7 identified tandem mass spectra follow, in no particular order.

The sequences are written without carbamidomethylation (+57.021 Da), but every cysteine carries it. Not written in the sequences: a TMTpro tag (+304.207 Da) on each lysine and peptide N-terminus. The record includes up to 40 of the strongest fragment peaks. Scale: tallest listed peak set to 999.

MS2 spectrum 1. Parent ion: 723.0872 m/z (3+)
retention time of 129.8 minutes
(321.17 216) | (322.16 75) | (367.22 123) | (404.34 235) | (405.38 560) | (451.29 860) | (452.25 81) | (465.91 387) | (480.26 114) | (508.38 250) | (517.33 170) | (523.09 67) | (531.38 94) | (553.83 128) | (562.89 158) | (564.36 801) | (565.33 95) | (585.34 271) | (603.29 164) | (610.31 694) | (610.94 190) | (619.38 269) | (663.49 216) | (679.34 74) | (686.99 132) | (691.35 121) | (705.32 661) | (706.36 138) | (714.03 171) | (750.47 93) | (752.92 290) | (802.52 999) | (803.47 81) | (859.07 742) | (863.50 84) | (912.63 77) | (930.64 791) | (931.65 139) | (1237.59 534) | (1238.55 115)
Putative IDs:
* CDAVLCTLPLGVLK	0.90
Monoisotopic mass: 2166.2402 Da | Explained intensity: 65% | Bond coverage: 6 of 13 | Neutral mass: 2166.240 Da
Fragment ions:
802.52  b12++
451.29  y1
564.36  y2
930.64  y6
859.07  b13++
610.31  b8-H2O++
1237.59  b8
465.91  y6++
752.92  b11++
619.38  b8++
663.49  y3
562.89  b7++
931.65  y6 iso1
553.83  b7-H2O++
1238.55  b8 iso1
565.33  y2 iso1
863.50  b5
452.25  y1 iso1
912.63  y6-H2O

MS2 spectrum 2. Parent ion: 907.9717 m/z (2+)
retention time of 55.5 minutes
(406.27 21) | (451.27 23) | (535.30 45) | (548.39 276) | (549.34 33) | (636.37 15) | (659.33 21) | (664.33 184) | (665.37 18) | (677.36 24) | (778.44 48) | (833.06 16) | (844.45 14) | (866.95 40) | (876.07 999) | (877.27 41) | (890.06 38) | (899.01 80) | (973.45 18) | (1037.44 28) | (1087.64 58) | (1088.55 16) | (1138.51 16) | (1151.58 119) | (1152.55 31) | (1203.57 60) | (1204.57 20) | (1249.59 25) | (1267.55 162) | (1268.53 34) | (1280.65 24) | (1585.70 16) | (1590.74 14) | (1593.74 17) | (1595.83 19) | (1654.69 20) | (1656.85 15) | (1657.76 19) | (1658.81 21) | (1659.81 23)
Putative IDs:
* TEEPM[Oxidation]ETEPK	0.99
Monoisotopic mass: 1813.9265 Da | Explained intensity: 45% | Bond coverage: 7 of 9 | Neutral mass: 1813.929 Da
Fragment ions:
548.39  y2
664.33  b3
1267.55  b8
1151.58  y7
899.01  precursor-H2O++
778.44  y4
535.30  b2
1268.53  b8 iso1
549.34  y2 iso1
1152.55  y7 iso1
1037.44  b6
1249.59  b8-H2O
677.36  y3
1280.65  y8
451.27  y1
406.27  b1
659.33  y3-H2O
665.37  b3 iso1
1138.51  b7
636.37  a3

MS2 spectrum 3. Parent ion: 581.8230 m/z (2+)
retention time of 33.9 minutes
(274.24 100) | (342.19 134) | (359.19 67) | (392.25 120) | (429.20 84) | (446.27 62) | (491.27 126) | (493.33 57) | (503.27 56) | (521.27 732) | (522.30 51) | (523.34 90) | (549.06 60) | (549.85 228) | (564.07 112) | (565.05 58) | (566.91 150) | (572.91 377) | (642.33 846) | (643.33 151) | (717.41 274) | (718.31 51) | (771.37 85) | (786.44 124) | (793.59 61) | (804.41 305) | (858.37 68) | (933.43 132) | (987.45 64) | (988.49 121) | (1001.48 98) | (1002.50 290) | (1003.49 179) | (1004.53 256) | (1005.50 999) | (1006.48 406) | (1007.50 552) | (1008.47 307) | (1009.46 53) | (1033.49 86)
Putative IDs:
* SEPVSPSR	0.99
Monoisotopic mass: 1161.6314 Da | Explained intensity: 45% | Bond coverage: 5 of 7 | Neutral mass: 1161.631 Da
Fragment ions:
642.33  y6
521.27  b2
572.91  precursor-H2O++
804.41  b5
717.41  b4
643.33  y6 iso1
342.19  y3-NH3
786.44  b5-H2O
988.49  b7
392.25  b1
771.37  y7
429.20  y4-NH3
359.19  y3
446.27  y4
493.33  a2
503.27  b2-H2O
718.31  b4 iso1
522.30  b2 iso1

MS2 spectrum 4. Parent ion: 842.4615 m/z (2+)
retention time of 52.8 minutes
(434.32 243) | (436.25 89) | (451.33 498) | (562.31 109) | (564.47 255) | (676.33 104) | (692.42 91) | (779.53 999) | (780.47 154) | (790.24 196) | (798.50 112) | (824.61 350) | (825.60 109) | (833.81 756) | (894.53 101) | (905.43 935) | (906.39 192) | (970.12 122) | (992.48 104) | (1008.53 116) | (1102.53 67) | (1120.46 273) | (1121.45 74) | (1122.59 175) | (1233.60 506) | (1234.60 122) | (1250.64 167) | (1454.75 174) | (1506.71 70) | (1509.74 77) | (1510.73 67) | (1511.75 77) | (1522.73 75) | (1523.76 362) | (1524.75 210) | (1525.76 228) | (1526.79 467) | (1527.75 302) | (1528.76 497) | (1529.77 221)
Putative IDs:
* EQNNDSQLK	0.99
Monoisotopic mass: 1682.9085 Da | Explained intensity: 61% | Bond coverage: 8 of 8 | Neutral mass: 1682.908 Da
Fragment ions:
779.53  y4
905.43  b5
833.81  precursor-H2O++
1233.60  b8
451.33  y1
1120.46  b7
564.47  y2
434.32  b1 or y1-NH3
906.39  b5 iso1
1122.59  y7
1250.64  y8
780.47  y4 iso1
1234.60  b8 iso1
1008.53  y6
562.31  b2
992.48  b6
676.33  b3
894.53  y5
692.42  y3
1121.45  b7 iso1
1102.53  b7-H2O

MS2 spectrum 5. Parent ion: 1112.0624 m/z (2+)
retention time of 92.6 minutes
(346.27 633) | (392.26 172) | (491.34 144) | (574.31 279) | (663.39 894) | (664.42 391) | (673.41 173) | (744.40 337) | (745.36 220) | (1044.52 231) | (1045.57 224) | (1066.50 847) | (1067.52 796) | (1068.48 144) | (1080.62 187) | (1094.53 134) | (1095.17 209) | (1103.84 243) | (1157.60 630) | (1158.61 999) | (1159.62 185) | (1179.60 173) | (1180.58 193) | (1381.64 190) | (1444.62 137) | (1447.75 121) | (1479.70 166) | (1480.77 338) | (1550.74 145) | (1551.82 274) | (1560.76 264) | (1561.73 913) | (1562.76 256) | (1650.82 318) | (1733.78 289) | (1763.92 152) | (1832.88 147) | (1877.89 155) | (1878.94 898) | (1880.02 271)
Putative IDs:
* SVGDNSSDLSNVAVIDGNR	0.99
Monoisotopic mass: 2222.1100 Da | Explained intensity: 44% | Bond coverage: 9 of 18 | Neutral mass: 2222.110 Da
Fragment ions:
663.39  b4
1066.50  b8
346.27  y3
1157.60  y11
664.42  b4 iso1
744.40  y7
574.31  y5
1560.76  y15
1103.84  precursor-NH3++
1044.52  y10
673.41  y6
1179.60  b9
392.26  b1
1479.70  b12
1877.89  b16
1550.74  b13
491.34  b2

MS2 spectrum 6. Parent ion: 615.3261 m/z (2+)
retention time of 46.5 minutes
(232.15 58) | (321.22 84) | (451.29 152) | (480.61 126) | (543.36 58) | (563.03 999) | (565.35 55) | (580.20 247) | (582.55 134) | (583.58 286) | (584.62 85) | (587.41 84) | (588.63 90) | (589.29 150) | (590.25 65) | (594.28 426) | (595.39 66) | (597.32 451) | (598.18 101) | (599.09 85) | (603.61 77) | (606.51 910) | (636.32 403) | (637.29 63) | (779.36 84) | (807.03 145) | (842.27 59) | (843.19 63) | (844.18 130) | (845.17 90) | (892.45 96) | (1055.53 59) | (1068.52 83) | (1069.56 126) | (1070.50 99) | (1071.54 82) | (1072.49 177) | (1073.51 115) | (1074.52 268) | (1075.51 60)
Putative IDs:
* SSDANLYR	0.99
Monoisotopic mass: 1228.6373 Da | Explained intensity: 33% | Bond coverage: 5 of 7 | Neutral mass: 1228.638 Da
Fragment ions:
606.51  precursor-H2O++
594.28  b3
636.32  y5
451.29  y3 or a2
892.45  b6
779.36  b5
321.22  y2-NH3
595.39  b3 iso1
1055.53  b7
565.35  y4

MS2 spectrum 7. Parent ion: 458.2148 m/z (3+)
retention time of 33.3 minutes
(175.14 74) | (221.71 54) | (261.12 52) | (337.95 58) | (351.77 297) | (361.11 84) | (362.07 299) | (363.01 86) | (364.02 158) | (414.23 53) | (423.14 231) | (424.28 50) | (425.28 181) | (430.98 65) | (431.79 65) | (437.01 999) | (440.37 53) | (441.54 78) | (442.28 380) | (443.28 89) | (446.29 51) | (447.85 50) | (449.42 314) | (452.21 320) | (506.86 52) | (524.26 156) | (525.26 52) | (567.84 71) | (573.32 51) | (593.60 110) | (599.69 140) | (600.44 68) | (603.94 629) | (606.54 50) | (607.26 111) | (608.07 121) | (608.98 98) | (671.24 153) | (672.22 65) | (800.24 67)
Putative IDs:
* HMEM[Oxidation]YADR	0.99
Monoisotopic mass: 1371.6236 Da | Explained intensity: 37% | Bond coverage: 6 of 7 | Neutral mass: 1371.623 Da
Fragment ions:
442.28  b1
452.21  precursor-H2O+++
351.77  b3++
425.28  b4++
524.26  y4
671.24  y5
599.69  b7++
443.28  b1 iso1
361.11  y3
175.14  y1
800.24  y6
672.22  y5 iso1
221.71  b1++
414.23  a1
525.26  y4 iso1
506.86  b5++
573.32  b2

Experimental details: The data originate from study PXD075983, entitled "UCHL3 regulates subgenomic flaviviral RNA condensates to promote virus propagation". Species sampled: Homo sapiens. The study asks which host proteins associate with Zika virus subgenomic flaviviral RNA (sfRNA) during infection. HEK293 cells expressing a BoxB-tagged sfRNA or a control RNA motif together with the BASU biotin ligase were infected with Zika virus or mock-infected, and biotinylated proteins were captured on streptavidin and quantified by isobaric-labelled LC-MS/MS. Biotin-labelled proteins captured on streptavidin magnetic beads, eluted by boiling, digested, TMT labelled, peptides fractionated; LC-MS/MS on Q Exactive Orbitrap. Sample details: strain: HEK293; material: streptavidin pulldown of cell lysate; extract: biotinylated proteins (BASU proximity labelling, streptavidin enrichment); mixed conditions: ZIKV sfRNA-BoxB or control RNA motif, Zika virus or mock infection. The protein sample was treated with trypsin for digestion. Tandem mass spectra were obtained on Q Exactive HF by means of CID fragmentation. The fragment scans are low resolution (about ±0.5 m/z).